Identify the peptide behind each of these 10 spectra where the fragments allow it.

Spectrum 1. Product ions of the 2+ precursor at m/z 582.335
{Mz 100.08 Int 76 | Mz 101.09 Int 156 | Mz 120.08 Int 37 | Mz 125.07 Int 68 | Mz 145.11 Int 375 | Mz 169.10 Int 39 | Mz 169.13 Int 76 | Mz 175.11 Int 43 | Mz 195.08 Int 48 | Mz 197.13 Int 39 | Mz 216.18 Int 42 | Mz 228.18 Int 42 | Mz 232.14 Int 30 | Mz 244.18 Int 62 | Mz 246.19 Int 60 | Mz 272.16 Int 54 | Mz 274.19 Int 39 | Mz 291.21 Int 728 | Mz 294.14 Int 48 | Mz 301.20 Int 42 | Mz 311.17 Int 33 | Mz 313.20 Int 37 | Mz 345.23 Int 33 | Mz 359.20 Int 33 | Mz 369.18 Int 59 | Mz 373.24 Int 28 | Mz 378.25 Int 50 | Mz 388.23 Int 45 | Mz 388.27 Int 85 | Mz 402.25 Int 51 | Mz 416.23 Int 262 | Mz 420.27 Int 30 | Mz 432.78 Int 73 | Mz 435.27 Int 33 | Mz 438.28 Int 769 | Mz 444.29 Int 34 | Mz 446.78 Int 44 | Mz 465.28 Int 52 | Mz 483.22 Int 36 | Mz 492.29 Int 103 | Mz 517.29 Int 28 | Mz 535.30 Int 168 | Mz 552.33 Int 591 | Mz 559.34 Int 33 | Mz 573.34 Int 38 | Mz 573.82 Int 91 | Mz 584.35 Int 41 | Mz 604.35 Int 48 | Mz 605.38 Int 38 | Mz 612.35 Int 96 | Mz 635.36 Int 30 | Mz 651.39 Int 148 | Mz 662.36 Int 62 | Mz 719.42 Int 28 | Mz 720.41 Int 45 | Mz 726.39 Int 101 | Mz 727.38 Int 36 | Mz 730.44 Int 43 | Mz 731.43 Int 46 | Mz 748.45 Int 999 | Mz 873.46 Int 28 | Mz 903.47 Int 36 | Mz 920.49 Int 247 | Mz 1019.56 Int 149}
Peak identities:
291.21 y1
438.28 y2
552.33 y3
651.39 y4
748.45 y5
920.49 y6
244.18 b1
416.23 b2
612.35 b4
726.39 b5
873.46 b6
274.19 y1-NH3
420.27 y2-H2O
535.30 y3-NH3
731.43 y5-NH3
903.47 y6-NH3
216.18 a1
388.23 a2
584.35 a4
573.82 p-NH3 2+
169.13 int(PV-CO)
197.13 int(PV)
311.17 int(PVN)
369.18 int(D[Carbamidomethyl]PV)
483.22 int(D[Carbamidomethyl]PVN)
120.08 immonium F
145.11 intact tag
Candidate peptides:
1. [iTRAQ4plex]-VD[Carbamidomethyl]PVNFK[iTRAQ4plex]	90%

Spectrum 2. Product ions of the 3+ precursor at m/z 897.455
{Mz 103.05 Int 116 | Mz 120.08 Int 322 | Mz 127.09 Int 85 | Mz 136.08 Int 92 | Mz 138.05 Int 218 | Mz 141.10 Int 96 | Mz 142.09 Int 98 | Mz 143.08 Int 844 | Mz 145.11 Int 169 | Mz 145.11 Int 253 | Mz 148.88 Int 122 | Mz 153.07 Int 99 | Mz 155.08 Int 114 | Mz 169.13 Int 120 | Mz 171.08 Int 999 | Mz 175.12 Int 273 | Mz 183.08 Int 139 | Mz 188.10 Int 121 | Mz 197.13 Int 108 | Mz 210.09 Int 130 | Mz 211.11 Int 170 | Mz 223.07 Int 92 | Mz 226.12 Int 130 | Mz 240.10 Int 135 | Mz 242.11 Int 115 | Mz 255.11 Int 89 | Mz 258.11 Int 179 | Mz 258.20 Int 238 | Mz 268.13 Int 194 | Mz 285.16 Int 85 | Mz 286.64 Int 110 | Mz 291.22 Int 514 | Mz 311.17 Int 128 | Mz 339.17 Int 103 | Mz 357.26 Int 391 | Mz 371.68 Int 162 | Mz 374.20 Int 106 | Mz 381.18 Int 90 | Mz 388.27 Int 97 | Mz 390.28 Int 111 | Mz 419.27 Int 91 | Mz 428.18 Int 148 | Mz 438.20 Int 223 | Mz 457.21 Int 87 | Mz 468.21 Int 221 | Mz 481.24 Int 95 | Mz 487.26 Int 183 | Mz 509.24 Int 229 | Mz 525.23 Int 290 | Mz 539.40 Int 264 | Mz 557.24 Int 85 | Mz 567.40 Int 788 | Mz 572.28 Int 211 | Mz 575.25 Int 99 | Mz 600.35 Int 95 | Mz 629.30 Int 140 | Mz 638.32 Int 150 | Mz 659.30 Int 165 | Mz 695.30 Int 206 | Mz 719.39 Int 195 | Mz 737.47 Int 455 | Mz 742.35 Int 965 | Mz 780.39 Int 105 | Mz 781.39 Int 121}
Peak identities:
175.12 y1
572.28 y5
286.64 y5 2+
629.30 y6
742.35 y7
371.68 y7 2+
258.20 b1
357.26 b2
567.40 b4
737.47 b6
457.21 y4-H2O
539.40 a4
240.10 int(GAE-H2O)
242.11 int(P[Oxidation]GA)
258.11 int(GAE)
268.13 int(P[Oxidation]GP)
339.17 int(PP[Oxidation]GA)
381.18 int(P[Oxidation]GPP[Oxidation])
428.18 int(P[Oxidation]GAEG)
438.20 int(P[Oxidation]GPP[Oxidation]G)
468.21 int(PP[Oxidation]GAE)
509.24 int(P[Oxidation]GPP[Oxidation]GA)
525.23 int(PP[Oxidation]GAEG)
575.25 int(P[Oxidation]GSP[Oxidation]GF)
120.08 immonium F
145.11 intact tag
Candidate peptides:
1. [iTRAQ4plex]-IVPLP[Oxidation]GPP[Oxidation]GAEGLP[Oxidation]GSP[Oxidation]GFP[Oxidation]GPQGDR	30%
2. something unlisted	70%

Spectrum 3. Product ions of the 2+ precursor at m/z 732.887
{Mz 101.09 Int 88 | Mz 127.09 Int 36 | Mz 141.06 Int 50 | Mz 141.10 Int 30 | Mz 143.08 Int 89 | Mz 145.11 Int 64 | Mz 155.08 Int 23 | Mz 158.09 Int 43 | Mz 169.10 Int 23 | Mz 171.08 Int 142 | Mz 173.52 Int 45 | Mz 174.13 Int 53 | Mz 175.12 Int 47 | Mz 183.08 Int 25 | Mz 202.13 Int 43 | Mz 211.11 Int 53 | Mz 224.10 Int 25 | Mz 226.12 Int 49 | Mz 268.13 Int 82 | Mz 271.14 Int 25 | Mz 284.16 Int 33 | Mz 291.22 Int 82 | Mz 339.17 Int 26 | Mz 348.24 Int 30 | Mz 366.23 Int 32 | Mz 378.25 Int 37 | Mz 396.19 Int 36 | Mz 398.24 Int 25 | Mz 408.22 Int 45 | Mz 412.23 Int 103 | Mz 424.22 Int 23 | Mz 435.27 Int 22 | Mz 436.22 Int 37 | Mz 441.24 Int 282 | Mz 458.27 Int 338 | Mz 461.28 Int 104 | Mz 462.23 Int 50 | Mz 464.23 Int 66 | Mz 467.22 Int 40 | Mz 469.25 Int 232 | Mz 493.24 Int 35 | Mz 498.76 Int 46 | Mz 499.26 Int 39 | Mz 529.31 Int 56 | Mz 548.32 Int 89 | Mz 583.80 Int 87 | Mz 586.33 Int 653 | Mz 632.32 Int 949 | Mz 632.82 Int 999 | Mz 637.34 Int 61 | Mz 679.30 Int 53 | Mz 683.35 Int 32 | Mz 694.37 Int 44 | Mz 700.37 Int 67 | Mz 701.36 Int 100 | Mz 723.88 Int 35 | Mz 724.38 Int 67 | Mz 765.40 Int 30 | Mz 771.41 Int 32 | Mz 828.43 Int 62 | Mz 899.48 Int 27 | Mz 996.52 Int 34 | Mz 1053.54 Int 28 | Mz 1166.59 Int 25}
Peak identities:
175.12 y1
458.27 y4
529.31 y5
586.33 y6
700.37 y7
771.41 y8
828.43 y9
899.48 y10
996.52 y11
498.76 y11 2+
1053.54 y12
1166.59 y13
583.80 y13 2+
632.32 y14 2+
202.13 b1
412.23 b3
469.25 b4
637.34 b6
694.37 b7
765.40 b8
158.09 y1-NH3
441.24 y4-NH3
683.35 y7-NH3
174.13 a1
723.88 p-H2O 2+
724.38 p-NH3 2+
127.09 int(GP-CO)
141.10 int(PA-CO)
143.08 int(P[Oxidation]G-CO)
155.08 int(GP)
169.10 int(PA)
171.08 int(P[Oxidation]G)
211.11 int(PP[Oxidation])
226.12 int(GPA)
268.13 int(PP[Oxidation]G)
284.16 int(P[Oxidation]GL)
339.17 int(P[Oxidation]GPA)
396.19 int(P[Oxidation]GPAG)
436.22 int(PP[Oxidation]GPA)
467.22 int(P[Oxidation]GPAGA)
493.24 int(PP[Oxidation]GPAG)
145.11 intact tag
632.82 y14 2+ iso1
Candidate peptides:
1. [iTRAQ4plex]-GPP[Oxidation]GPAGANGAP[Oxidation]GLR	75%
2. something unlisted	25%

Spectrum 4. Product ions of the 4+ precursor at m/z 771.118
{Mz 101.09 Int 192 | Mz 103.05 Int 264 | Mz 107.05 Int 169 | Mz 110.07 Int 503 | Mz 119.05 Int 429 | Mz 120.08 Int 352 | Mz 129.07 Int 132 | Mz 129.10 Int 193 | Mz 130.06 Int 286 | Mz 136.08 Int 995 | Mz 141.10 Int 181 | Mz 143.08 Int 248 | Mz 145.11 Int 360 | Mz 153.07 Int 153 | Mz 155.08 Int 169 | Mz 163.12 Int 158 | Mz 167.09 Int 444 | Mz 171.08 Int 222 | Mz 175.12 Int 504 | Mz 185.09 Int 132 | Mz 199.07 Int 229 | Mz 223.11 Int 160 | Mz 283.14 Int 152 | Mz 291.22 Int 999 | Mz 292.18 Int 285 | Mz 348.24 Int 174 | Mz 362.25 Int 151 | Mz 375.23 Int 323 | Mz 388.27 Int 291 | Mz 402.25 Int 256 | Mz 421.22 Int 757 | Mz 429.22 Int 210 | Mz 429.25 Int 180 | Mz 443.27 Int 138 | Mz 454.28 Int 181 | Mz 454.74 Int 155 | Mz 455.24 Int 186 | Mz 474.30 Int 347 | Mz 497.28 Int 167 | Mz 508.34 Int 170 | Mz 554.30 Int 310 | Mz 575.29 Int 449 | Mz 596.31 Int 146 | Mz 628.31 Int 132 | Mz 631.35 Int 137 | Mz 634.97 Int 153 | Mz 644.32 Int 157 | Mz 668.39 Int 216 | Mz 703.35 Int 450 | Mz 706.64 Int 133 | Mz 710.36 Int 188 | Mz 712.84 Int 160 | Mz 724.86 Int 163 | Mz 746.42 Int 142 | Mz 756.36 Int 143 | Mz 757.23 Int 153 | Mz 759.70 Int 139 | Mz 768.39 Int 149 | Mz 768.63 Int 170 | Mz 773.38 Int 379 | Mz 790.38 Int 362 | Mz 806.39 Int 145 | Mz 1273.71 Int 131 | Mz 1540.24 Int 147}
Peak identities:
175.12 y1
375.23 y3
474.30 y4
668.39 y5
712.84 y11 2+
756.36 y12 2+
292.18 b1
421.22 b2
575.29 b4
703.35 b5
790.38 b6
454.74 y7-NH3 2+
283.14 int(PGQ)
110.07 immonium H
120.08 immonium F
136.08 immonium Y
145.11 intact tag
Candidate peptides:
1. [iTRAQ4plex]-FEPGQSYAGVVQYSHSQM[Oxidation]QEH[Carbamidomethyl]VSLR	75%
2. something unlisted	25%

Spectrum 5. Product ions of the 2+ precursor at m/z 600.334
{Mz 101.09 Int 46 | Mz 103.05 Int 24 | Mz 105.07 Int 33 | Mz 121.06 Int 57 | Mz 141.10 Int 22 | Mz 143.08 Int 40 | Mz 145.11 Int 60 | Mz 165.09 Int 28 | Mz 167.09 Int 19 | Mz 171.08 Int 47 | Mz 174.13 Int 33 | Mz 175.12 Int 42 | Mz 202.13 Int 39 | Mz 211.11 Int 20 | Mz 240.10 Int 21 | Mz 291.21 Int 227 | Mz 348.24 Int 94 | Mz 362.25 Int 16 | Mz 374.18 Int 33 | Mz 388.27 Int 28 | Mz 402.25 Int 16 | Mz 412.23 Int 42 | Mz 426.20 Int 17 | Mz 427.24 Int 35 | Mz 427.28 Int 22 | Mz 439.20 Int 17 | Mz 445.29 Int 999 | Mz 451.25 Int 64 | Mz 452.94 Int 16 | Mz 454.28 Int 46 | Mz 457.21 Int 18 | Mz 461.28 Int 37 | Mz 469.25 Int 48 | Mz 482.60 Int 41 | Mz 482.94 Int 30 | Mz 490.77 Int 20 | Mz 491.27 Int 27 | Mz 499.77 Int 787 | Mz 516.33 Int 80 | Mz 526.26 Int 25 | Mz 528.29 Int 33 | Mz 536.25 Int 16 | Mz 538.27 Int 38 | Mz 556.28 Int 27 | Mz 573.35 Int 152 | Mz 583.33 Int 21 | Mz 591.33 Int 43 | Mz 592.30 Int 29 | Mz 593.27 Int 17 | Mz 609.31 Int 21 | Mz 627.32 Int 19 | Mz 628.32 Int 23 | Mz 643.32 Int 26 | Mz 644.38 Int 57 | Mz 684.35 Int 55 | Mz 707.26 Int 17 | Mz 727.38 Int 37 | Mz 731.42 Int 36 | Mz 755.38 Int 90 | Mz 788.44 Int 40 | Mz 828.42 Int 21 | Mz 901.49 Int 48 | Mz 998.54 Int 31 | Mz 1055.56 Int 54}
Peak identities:
291.21 y1
348.24 y2
445.29 y3
516.33 y4
573.35 y5
644.38 y6
731.42 y7
788.44 y8
901.49 y9
451.25 y9 2+
998.54 y10
499.77 y10 2+
202.13 b1
412.23 b3
469.25 b4
556.28 b5
627.32 b6
684.35 b7
755.38 b8
427.28 y3-H2O
490.77 y10-H2O 2+
538.27 b5-H2O
609.31 b6-H2O
174.13 a1
528.29 a5
727.38 a8
591.33 p-H2O 2+
143.08 int(P[Oxidation]G-CO)
171.08 int(P[Oxidation]G)
211.11 int(PP[Oxidation])
426.20 int(PP[Oxidation]GSA)
457.21 int(P[Oxidation]GSAGA)
145.11 intact tag
Candidate peptides:
1. [iTRAQ4plex]-GPP[Oxidation]GSAGAPGK[iTRAQ4plex]	75%
2. something unlisted	25%

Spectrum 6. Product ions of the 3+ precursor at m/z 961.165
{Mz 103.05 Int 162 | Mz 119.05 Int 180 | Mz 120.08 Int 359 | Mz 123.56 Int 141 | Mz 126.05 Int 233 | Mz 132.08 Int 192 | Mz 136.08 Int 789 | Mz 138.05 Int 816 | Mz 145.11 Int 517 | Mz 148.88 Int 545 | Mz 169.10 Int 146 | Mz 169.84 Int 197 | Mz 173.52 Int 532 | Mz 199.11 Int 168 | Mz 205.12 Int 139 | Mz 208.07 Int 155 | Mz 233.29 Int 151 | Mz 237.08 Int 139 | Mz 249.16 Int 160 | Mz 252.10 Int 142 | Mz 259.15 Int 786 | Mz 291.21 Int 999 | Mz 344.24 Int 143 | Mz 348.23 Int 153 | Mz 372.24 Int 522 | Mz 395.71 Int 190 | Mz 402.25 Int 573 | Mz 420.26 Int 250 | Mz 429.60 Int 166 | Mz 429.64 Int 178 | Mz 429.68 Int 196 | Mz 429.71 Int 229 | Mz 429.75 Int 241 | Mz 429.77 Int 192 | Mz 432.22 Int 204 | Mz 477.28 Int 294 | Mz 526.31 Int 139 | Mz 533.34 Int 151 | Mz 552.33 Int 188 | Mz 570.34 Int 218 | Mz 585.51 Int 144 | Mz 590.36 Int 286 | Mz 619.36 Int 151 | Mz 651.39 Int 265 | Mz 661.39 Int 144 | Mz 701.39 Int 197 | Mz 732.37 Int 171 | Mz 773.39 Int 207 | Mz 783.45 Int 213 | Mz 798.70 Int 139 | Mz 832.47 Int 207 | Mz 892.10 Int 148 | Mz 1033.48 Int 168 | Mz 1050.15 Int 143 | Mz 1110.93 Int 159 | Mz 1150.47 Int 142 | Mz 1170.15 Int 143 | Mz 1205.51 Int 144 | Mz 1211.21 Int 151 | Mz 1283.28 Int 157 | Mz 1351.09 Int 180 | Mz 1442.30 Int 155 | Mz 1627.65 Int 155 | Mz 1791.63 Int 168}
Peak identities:
291.21 y1
477.28 y2
590.36 y3
832.47 y5
259.15 b1
372.24 b2
570.34 b4
783.45 b6
701.39 y4-NH3
552.33 b4-H2O
651.39 b5-H2O
344.24 a2
136.08 immonium Y
145.11 intact tag
Candidate peptides:
1. [iTRAQ4plex]-NIPTVNENLENYYLEVNQLE[Carbamidomethyl]K[iTRAQ4plex]	35%
2. something unlisted	65%

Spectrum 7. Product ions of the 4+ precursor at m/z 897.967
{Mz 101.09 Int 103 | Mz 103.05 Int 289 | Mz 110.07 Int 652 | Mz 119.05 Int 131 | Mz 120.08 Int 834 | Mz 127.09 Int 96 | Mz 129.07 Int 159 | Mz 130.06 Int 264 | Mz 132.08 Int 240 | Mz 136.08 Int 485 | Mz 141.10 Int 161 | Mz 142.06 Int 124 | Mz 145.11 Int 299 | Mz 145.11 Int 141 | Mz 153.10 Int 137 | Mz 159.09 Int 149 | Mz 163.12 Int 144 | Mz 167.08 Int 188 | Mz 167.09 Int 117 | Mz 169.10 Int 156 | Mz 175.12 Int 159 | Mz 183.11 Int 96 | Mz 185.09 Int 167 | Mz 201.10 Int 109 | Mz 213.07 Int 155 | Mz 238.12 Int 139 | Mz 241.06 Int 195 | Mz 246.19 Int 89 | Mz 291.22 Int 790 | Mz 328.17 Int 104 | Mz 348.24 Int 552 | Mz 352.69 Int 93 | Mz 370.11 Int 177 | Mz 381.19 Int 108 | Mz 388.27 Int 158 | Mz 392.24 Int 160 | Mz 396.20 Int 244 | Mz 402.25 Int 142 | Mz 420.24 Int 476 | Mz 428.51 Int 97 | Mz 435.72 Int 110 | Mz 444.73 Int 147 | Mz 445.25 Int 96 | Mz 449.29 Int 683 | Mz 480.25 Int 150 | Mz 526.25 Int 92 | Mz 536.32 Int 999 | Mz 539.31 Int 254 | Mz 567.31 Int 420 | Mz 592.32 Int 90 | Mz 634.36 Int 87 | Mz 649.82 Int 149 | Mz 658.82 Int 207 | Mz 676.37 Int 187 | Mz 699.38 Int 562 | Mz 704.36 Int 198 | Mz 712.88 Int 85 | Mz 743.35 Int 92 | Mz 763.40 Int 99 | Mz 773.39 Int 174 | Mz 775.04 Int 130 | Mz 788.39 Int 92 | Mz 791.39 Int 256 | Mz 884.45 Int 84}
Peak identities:
291.22 y1
348.24 y2
449.29 y3
536.32 y4
699.38 y5
884.45 y7
420.24 b3
567.31 b4
704.36 b5
352.69 b5 2+
791.39 b6
396.20 b6 2+
444.73 b7 2+
480.25 b8 2+
658.82 b11 2+
773.39 b6-H2O
435.72 b7-H2O 2+
649.82 b11-H2O 2+
392.24 a3
539.31 a4
676.37 a5
763.40 a6
129.07 int(GA)
141.10 int(PA-CO)
167.08 int(SP-H2O)
169.10 int(PA)
185.09 int(SP)
328.17 int(PMV)
445.25 int(DGK[iTRAQ4plex])
526.25 int(PALED)
110.07 immonium H
120.08 immonium F
136.08 immonium Y
Candidate peptides:
1. [iTRAQ4plex]-FGAFHSPALEDADFDGK[iTRAQ4plex]PMVLVAGQYSTGK[iTRAQ4plex] via the M+1 peak	90%

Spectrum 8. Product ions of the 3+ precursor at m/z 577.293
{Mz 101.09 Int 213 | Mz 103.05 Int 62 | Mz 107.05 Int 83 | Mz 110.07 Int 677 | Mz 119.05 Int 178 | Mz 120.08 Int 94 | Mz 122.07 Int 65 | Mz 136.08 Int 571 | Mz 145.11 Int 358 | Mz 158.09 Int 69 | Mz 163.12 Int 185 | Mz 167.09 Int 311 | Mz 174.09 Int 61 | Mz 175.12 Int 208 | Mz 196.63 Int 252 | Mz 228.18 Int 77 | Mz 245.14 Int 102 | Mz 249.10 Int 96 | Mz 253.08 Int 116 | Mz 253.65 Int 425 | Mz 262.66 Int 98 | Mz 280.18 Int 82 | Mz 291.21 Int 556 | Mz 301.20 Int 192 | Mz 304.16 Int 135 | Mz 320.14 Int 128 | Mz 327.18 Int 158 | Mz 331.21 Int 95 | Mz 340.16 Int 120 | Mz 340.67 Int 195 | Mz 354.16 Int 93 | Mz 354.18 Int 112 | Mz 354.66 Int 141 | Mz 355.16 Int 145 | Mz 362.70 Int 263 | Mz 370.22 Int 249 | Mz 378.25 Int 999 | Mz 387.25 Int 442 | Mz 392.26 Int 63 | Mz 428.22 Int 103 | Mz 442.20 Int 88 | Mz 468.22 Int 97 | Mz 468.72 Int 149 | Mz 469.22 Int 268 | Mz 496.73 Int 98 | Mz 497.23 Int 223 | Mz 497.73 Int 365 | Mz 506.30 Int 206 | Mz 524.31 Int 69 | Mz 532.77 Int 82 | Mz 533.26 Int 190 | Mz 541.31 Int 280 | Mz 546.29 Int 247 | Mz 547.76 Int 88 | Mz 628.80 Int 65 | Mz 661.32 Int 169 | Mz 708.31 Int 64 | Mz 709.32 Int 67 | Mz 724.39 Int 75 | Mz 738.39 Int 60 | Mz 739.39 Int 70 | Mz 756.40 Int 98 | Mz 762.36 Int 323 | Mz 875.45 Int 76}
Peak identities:
175.12 y1
304.16 y2
546.29 y4
661.32 y5
762.36 y6
875.45 y7
387.25 b2
524.31 b3
262.66 b3 2+
327.18 b4 2+
724.39 b5
362.70 b5 2+
428.22 b6 2+
158.09 y1-NH3
370.22 b2-NH3
506.30 b3-H2O
253.65 b3-H2O 2+
354.18 b5-NH3 2+
110.07 immonium H
145.11 intact tag
Candidate peptides:
1. NK[iTRAQ4plex]HEAMITDLEER	99%

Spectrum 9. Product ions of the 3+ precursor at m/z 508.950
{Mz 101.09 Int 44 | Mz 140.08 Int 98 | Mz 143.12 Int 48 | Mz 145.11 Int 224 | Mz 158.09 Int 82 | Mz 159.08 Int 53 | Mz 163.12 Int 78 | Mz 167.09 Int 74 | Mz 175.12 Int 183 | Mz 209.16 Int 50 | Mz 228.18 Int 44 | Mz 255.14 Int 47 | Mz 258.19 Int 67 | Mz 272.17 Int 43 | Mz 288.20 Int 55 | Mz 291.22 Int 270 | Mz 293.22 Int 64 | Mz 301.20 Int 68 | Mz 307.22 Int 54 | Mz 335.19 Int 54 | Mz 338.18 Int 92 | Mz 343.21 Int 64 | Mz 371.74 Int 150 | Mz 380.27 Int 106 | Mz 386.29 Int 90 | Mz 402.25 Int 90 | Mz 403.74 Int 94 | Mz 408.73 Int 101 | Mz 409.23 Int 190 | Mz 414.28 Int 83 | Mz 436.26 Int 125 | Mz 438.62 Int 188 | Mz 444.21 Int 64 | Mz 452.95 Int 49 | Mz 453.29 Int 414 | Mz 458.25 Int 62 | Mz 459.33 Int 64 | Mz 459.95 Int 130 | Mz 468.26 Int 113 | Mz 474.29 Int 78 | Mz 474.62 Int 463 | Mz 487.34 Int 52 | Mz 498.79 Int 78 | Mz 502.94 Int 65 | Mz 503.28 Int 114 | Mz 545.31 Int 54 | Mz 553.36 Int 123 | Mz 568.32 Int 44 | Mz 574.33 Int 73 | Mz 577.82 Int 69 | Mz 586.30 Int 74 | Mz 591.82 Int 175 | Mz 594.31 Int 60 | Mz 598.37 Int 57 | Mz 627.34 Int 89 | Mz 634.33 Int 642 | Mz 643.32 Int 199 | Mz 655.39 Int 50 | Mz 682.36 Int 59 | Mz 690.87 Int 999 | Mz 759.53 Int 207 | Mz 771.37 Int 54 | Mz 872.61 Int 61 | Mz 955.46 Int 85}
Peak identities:
175.12 y1
272.17 y2
343.21 y3
586.30 y5
643.32 y6
771.37 y7
955.46 y9
634.33 y12 2+
258.19 b1
414.28 b3
498.79 b9 2+
591.82 b10 2+
627.34 b11 2+
158.09 y1-NH3
255.14 y2-NH3
553.36 b4-NH3
386.29 a3
502.94 p-H2O 3+
503.28 p-NH3 3+
145.11 intact tag
Candidate peptides:
1. [iTRAQ4plex]-LGVRPSQGGE[Carbamidomethyl]APR	90%

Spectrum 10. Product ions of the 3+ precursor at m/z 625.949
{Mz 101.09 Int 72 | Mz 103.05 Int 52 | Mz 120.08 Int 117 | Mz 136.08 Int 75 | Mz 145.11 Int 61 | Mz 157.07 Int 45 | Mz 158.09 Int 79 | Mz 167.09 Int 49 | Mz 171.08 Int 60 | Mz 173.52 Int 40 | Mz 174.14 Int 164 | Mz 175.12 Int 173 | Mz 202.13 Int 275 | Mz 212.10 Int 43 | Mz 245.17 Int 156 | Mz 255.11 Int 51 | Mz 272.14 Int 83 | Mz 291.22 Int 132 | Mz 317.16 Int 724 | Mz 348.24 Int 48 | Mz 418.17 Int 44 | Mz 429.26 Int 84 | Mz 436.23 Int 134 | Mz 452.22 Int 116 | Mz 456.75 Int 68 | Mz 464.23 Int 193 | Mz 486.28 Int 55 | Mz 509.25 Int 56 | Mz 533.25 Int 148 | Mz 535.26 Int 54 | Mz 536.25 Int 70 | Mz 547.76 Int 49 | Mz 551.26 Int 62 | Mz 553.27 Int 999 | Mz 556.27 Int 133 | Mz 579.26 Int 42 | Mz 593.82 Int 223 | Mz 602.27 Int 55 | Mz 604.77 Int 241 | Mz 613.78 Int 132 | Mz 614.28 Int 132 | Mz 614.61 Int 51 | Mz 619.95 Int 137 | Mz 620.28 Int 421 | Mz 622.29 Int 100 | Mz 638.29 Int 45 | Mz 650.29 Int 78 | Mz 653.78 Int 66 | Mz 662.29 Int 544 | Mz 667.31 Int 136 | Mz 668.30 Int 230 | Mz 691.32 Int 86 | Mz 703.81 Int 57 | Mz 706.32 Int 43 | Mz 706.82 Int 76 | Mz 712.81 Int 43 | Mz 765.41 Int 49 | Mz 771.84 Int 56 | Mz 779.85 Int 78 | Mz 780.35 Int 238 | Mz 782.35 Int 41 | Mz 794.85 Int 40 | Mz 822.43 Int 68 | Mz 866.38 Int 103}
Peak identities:
175.12 y1
452.22 y3
553.27 y4
668.30 y5
780.35 y13 2+
202.13 b1
317.16 b2
464.23 b3
551.26 b4
638.29 b5
604.77 b10 2+
662.29 b11 2+
712.81 b12 2+
158.09 y1-NH3
272.14 y2-NH3
535.26 y4-H2O
536.25 y4-NH3
650.29 y5-H2O
533.25 b4-H2O
691.32 b6-H2O
653.78 b11-NH3 2+
703.81 b12-H2O 2+
174.14 a1
436.23 a3
619.95 p-H2O 3+
620.28 p-NH3 3+
120.08 immonium F
136.08 immonium Y
145.11 intact tag
Candidate peptides:
1. [iTRAQ4plex]-GDFSSANNRDN[Deamidated]TYNR	90%
2. [iTRAQ4plex]-GDFSSANN[Deamidated]RDNTYNR	5%

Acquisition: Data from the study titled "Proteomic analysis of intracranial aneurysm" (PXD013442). The sample under study is from Homo sapiens. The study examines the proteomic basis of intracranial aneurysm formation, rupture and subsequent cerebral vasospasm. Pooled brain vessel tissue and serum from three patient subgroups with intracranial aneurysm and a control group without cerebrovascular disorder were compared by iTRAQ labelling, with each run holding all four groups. The sample: material: brain vessel tissue; groups in itraq mix: control and three intracranial aneurysm subgroups (pooled). Proteins were cut into peptides with trypsin. Mass spectrometer LTQ Orbitrap, fragmentation HCD.